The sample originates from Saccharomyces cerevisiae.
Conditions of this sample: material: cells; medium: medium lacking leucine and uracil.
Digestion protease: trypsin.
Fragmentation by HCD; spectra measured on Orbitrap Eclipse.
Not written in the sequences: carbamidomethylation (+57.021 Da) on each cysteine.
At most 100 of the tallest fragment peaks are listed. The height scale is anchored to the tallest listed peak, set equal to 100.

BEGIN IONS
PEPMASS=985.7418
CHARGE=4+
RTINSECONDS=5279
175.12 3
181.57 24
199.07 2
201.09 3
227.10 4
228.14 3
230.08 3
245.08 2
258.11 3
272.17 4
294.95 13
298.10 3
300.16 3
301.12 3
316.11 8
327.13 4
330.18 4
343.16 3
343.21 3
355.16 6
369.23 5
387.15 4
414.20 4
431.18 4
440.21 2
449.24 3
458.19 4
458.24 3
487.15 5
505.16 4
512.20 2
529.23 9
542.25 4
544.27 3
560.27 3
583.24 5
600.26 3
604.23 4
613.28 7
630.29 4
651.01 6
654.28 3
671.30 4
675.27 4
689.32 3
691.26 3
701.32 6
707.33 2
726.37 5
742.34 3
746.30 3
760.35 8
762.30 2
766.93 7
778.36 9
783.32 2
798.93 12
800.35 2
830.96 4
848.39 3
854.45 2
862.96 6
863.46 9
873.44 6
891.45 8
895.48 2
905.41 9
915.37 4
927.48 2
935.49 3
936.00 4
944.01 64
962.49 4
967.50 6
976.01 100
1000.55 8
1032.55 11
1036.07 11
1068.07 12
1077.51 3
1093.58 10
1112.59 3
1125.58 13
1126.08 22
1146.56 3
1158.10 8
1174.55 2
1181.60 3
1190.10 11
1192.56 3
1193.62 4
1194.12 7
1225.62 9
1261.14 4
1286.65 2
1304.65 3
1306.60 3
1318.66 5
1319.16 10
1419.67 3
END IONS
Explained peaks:
ion	m/z
y1	175.12
internal-EA	201.09
internal-PE	227.10
internal-NL	228.14
internal-DN	230.08
internal-ED	245.08
internal-EQ	258.11
y2	272.17
internal-AED-H2O	298.10
internal-IAD	300.16
internal-ADN	301.12
internal-AED	316.11
b3-H2O	330.18
internal-DNL	343.16
internal-PEQ	355.16
y3	369.23
internal-DAAE	387.15
internal-IADN	414.20
internal-TEEA	431.18
b4	449.24
internal-DNLD	458.19
b5-H2O	560.27
y16+++	651.01
b6-H2O	689.32
b6	707.33
b7-H2O	760.35
y13-CH4SO++	766.93
b7	778.36
y13++	798.93
y14-CH4SO++	830.96
y14-NH3++	854.45
y14++	862.96
y14++ 13C	863.46
b8-H2O	873.44
b8	891.45
y15-CH4SO++	895.48
y15++	927.48
y16-CH4SO++	944.01
b9	962.49
y16-NH3++	967.50
y16++	976.01
y17-CH4SO++	1000.55
y17++	1032.55
y18-CH4SO++	1036.07
y18++	1068.07
b10	1077.51
y19-CH4SO++	1093.58
y9-NH3	1112.59
y19++	1125.58
y19++ 13C	1126.08
y20-CH4SO++	1158.10
y20-NH3++	1181.60
y20++	1190.10
y21-CH4SO++	1193.62
y21-CH4SO++ 13C	1194.12
y21++	1225.62
y22++	1261.14
y23-CH4SO++	1286.65
b12	1304.65
y23++	1318.66
y23++ 13C	1319.16
b13	1419.67
Potential peptides: {"FSITEEAIADNLDAAEDAIPEQPLEQK[Acetyl]LM[Oxidation]SSRPPR": 0.99}
Mods: acetylation on K27 and oxidation on M29 | Elemental formula: C169H271N45O61S | Theoretical neutral mass: 3938.9208 Da | Precursor error: +4.4 ppm | Explained intensity: 75% | Bond coverage: 20 of 34 | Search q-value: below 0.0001 | Protein match: Multifunctional protein URA2 (URA2, P07259) | Position in protein: 1856-1890 | Residues whose order the peaks leave open: F1-T4, N11-L12, P23-R32